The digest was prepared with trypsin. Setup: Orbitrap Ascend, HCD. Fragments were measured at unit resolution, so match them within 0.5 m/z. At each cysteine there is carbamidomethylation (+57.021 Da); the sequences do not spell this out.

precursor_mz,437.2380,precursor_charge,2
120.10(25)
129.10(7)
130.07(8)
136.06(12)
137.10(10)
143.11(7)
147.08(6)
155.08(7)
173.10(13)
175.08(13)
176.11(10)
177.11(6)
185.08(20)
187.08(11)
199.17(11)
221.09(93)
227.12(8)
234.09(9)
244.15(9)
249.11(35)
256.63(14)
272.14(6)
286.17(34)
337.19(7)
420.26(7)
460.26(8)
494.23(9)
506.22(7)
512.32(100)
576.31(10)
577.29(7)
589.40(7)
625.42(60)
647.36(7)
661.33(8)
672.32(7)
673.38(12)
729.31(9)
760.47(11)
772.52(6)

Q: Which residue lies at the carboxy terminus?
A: R = arginine.

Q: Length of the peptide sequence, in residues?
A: Residues: 7.

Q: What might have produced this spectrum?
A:
1. TFLPETR[Label:13C(6)15N(4)] (99%)

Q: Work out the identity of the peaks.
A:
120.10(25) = immonium F
129.10(7) = ?
130.07(8) = ?
136.06(12) = ?
137.10(10) = ?
143.11(7) = ?
147.08(6) = ?
155.08(7) = ?
173.10(13) = ?
175.08(13) = ?
176.11(10) = ?
177.11(6) = ?
185.08(20) = y1
187.08(11) = ?
199.17(11) = ?
221.09(93) = a2
227.12(8) = ?
234.09(9) = ?
244.15(9) = ?
249.11(35) = b2
256.63(14) = y4++
272.14(6) = ?
286.17(34) = y2
337.19(7) = ?
420.26(7) = ?
460.26(8) = ?
494.23(9) = y4-H2O
506.22(7) = ?
512.32(100) = y4
576.31(10) = ?
577.29(7) = ?
589.40(7) = ?
625.42(60) = y5
647.36(7) = ?
661.33(8) = a6
672.32(7) = b6-NH3
673.38(12) = ?
729.31(9) = ?
760.47(11) = ?
772.52(6) = y6

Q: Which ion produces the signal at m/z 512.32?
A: At m/z 512.32 the ion is y4, which denotes the last 4 residues (PETR), charge 1+.

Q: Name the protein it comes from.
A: Protein ecdysoneless homolog (ECD, O95905), residues 251 to 257.

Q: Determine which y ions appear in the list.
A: y1, y2, y4, y5 and y6.

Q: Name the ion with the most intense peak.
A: Peak at m/z 512.32, assigned y4: the last 4 residues (PETR), charge 1+.